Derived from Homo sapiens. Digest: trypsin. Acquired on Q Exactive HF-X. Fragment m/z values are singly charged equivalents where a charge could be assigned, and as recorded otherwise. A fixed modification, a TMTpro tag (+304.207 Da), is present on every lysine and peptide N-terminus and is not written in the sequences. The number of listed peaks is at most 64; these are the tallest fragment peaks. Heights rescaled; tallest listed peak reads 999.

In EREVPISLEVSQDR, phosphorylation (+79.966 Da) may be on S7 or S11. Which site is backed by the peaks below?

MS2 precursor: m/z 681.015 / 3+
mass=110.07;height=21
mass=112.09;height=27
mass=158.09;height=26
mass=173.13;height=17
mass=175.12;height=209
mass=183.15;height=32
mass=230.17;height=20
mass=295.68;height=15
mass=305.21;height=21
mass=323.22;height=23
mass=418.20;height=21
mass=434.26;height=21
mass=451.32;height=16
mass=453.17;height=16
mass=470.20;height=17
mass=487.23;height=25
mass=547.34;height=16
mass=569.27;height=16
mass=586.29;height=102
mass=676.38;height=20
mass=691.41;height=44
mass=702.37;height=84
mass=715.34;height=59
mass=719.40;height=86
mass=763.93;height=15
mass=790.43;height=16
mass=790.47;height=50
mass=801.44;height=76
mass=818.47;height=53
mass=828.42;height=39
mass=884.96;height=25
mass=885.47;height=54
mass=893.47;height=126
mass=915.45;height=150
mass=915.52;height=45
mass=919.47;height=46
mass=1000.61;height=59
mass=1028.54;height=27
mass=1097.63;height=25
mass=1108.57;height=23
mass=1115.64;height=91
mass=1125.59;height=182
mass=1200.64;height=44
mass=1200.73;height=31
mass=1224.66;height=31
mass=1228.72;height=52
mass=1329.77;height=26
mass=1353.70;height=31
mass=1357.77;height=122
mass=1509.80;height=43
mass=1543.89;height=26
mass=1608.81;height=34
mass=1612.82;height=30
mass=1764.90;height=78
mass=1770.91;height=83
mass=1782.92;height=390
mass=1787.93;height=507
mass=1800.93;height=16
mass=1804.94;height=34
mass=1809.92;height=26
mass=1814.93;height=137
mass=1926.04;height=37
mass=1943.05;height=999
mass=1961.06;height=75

The ions b7 at 1115.64, b8 at 1228.72 and b9 at 1357.77 fit S11 and not S7. S11 is the site: EREVPISLEVS(+79.97)QDR.

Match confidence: 0.99
Annotation:
175.12	y1
1125.59	y10-H3PO4
915.45	y8-H3PO4
1357.77	b9
586.29	y5-H3PO4
1115.64	b7
719.40	b3
702.37	b3-NH3
801.44	b4-NH3
715.34	y6-H3PO4
818.47	b4
1228.72	b8
790.47	a4
915.52	b5
691.41	a3
1509.80	y13-H3PO4
828.42	y7-H3PO4
1224.66	y11-H3PO4
1353.70	y12-H3PO4
1200.73	a8
1028.54	y9-H3PO4
112.09	imm R-NH3
1329.77	a9
158.09	y1-NH3
1097.63	b7-H2O
487.23	y4-H3PO4
434.26	b1
305.21	intact tag
418.20	y3
295.68	b2 2+